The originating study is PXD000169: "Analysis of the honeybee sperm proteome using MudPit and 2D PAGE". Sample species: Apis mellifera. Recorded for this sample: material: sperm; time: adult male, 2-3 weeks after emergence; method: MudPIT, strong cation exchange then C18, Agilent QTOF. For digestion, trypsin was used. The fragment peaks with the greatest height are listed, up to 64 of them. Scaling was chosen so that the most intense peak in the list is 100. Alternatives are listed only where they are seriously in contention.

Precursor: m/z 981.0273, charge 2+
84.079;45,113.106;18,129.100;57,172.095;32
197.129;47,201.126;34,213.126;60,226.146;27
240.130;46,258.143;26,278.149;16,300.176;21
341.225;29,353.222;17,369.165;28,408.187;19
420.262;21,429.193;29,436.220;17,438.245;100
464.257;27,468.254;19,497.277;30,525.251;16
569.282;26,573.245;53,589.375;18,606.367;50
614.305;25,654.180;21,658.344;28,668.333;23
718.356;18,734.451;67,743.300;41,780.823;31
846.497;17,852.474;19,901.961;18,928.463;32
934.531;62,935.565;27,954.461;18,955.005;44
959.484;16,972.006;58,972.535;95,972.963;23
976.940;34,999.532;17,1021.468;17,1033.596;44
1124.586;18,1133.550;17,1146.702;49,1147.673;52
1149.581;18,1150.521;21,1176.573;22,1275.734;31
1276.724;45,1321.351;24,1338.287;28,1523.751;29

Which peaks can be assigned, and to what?
341.225,y3 +PPK
606.367,y6 +PAP
734.451,y7 +K
934.531,y9 +AE
1033.596,y10 +V
1146.702,y11 +I
1275.734,y12 +E
852.474,y16++
258.143,b2 +EK
573.245,b5 +GEE
928.463,b8 +IEI
614.305,b11++ +VAE
1523.751,b14 +KPA
129.100,y1-H2O
420.262,y4-H2O
846.497,y8-NH3
240.130,b2-H2O
668.333,b6-H2O
718.356,b13-NH3++
972.006,p-H2O++
972.535,p-NH3++
429.193,GEEI internal
84.079,immonium K-NH3
1276.724,y12 M+1

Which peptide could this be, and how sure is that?
1. EKGEEIEIVAEKPAPPPK	99%